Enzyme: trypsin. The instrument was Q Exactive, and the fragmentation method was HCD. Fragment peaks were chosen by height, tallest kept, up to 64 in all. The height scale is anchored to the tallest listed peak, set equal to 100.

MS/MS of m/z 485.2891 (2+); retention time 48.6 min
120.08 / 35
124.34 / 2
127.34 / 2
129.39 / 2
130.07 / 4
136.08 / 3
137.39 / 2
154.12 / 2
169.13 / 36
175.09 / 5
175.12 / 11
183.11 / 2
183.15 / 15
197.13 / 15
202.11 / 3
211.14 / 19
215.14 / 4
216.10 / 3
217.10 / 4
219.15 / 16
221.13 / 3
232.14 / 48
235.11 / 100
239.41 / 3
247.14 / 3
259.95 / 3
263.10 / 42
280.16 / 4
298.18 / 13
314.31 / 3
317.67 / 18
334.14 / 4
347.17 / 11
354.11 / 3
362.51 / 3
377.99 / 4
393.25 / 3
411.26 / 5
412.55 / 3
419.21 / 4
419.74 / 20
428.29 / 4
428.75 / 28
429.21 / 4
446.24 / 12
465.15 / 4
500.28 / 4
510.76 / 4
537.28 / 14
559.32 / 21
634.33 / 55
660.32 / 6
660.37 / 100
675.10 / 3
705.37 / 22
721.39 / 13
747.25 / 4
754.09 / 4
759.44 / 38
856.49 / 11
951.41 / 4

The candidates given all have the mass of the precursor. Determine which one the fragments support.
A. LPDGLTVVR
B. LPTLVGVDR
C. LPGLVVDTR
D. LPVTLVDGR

Choose D, LPVTLVDGR. Number of matched b and y ions: 5 for A, 6 for B, 5 for C and 12 for D.

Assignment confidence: very high, 99%
Interpreted peaks: [(175.12, "y1"), (232.14, "y2"), (347.17, "y3"), (446.24, "y4"), (559.32, "y5"), (280.16, "y5 2+"), (660.37, "y6"), (759.44, "y7"), (856.49, "y8"), (428.75, "y8 2+"), (211.14, "b2"), (411.26, "b4"), (429.21, "y4-NH3"), (419.74, "y8-H2O 2+"), (393.25, "b4-H2O"), (183.15, "a2"), (169.13, "internal-PV-CO"), (197.13, "internal-PV"), (215.14, "internal-TL"), (298.18, "internal-PVT")]